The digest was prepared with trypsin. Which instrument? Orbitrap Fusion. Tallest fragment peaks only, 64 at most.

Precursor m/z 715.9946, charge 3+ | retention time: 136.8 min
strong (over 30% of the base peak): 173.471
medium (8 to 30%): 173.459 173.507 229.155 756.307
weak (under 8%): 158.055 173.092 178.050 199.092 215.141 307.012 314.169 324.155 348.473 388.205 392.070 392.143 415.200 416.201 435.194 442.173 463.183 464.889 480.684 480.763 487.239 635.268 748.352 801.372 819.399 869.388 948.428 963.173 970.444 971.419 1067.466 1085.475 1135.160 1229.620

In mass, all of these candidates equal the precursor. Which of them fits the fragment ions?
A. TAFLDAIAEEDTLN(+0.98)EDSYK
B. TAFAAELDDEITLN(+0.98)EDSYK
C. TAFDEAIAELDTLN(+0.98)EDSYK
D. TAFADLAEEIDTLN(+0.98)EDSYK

Selected: C, TAFDEAIAELDTLN(+0.98)EDSYK.

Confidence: good, 90%
Matched peaks: 756.307 y6; 748.352 b7; 635.268 b6; 970.444 y8; 1085.475 y9; 173.092 b2; 819.399 b8; 801.372 b8-H2O; 1067.466 y9-H2O; 869.388 y7; 948.428 b9; 463.183 int. AFDE; 392.143 int. FDE; 314.169 int. EAI; 435.194 b4